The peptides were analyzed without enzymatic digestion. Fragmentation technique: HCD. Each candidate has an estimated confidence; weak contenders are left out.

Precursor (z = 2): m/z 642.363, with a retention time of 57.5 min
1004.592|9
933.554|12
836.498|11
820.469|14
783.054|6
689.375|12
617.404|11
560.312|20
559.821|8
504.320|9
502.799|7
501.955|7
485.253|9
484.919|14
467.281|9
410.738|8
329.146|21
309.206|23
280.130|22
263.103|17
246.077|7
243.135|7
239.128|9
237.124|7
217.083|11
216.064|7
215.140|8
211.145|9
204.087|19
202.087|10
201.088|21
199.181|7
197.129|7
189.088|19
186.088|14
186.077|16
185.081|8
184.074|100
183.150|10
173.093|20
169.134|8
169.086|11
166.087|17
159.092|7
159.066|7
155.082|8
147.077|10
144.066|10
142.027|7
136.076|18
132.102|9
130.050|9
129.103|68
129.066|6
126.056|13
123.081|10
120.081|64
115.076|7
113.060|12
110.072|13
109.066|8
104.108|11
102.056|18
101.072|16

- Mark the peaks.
  m/z 166.087: y1 +F
m/z 280.130: y2 +N
m/z 201.088: b2 +AE
m/z 329.146: b3 +Q
m/z 820.469: b7
m/z 410.738: b7^2
m/z 933.554: b8 +L
m/z 467.281: b8^2
m/z 1004.592: b9 +A
m/z 502.799: b9^2
m/z 559.821: b10^2 +N
m/z 263.103: y2-17
m/z 560.312: y5-17
m/z 689.375: b6-18
m/z 173.093: a2
m/z 101.072: immonium Q
m/z 102.056: immonium E
m/z 110.072: immonium H
m/z 120.081: immonium F

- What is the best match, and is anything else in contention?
  AEQIKHILANF
Conf.: near certain
Competing matches: none in contention